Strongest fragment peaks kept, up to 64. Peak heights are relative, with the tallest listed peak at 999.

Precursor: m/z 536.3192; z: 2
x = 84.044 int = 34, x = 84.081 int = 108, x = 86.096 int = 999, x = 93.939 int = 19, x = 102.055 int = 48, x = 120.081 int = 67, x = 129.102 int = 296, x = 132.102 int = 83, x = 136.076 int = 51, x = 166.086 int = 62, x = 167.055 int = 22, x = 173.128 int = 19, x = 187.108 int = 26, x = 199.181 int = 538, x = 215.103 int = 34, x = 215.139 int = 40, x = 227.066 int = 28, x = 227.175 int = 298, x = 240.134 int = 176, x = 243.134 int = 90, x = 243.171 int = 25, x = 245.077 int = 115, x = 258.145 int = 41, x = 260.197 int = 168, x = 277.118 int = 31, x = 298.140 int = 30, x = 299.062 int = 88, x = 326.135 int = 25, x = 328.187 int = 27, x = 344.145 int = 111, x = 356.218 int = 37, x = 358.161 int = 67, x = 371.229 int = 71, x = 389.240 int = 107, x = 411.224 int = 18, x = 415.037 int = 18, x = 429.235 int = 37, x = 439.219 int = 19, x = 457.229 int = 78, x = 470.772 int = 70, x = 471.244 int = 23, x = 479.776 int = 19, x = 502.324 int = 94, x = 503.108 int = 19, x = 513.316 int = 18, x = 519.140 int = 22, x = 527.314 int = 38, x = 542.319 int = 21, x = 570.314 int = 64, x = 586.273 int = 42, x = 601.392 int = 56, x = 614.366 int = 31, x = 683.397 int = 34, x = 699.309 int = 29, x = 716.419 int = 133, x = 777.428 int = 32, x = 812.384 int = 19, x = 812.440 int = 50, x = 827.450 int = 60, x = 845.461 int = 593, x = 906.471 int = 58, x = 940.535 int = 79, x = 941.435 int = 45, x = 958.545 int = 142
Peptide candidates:
- LLEDVIEKI: 99%
PTMs: none | Calculated monoisotopic mass: 1070.6223 Da | Explained intensity: 82% | Cleavages seen: 8 of 8 | From protein: ATP-dependent DNA/RNA helicase DHX36 (DHX36, Q9H2U1) | Protein's organism: Homo sapiens
Peak identities: 132.102 [y1], 260.197 [y2], 389.240 [y3], 502.324 [y4], 601.392 [y5], 716.419 [y6], 845.461 [y7], 958.545 [y8], 479.776 [y8 2+], 227.175 [b2], 356.218 [b3], 471.244 [b4], 570.314 [b5], 683.397 [b6], 812.440 [b7], 940.535 [b8], 470.772 [b8 2+], 243.171 [y2-NH3], 371.229 [y3-H2O], 827.450 [y7-H2O], 199.181 [a2], 542.319 [a5], 527.314 [p-H2O 2+], 187.108 [int DV-CO], 215.103 [int DV], 215.139 [int LE-CO], 227.066 [int ED-H2O], 240.134 [int EK-H2O], 243.134 [int LE], 245.077 [int ED], 258.145 [int EK], 326.135 [int EDV-H2O], 328.187 [int DVI], 344.145 [int EDV], 358.161 [int LED], 457.229 [int LEDV], 84.044 [E-H2O immonium], 84.081 [K-NH3 immonium], 86.096 [L/I immonium], 102.055 [E immonium]

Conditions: Derived from Homo sapiens. Sample conditions: run type: fraction series; strain: SK-N-MC expressing HLA-A*02:01; material: cells; health: Ewing sarcoma; treatment: interferon gamma; dose: 100 IU/mL; time: 24 h; extract: HLA class I peptides (bb7.2 immunoprecipitation); fraction: 8. Take into account that no protease digestion was applied to these peptides. Instrument = Orbitrap Fusion; fragmentation = HCD.